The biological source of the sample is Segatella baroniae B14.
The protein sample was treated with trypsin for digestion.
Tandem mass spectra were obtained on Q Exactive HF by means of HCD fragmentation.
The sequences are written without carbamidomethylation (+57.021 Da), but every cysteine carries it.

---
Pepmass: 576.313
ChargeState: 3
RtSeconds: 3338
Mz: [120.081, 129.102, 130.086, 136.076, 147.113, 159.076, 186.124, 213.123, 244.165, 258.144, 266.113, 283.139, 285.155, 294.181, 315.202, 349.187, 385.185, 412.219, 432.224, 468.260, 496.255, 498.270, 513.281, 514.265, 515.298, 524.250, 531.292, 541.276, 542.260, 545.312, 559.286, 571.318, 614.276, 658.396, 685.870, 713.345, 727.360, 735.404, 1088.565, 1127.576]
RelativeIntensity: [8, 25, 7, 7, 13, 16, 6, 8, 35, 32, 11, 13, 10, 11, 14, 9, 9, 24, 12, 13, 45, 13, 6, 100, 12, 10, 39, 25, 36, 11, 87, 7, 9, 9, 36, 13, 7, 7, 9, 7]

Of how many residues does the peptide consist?
The peptide has 17 residues.

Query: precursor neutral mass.
It is 1725.917 Da, since (m/z − 1.00728) × 3 gives that value.

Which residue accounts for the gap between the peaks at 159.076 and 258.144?
Between the peaks lies a gap of 99.068, matching valine (V), for which the residue mass is 99.068.

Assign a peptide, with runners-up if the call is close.
TGVVPGKDTDVIMVAPK (confidence 90%)

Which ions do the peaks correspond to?
ion	m/z
y1+	147.113
y2+	244.165
y3+	315.202
y5+	545.312
y6+	658.396
y10+	1088.565
y13++	685.870
y14++	735.404
b2+	159.076
b3+	258.144
y1-H2O+	129.102
y1-NH3+	130.086
internal-PGKDTD	614.276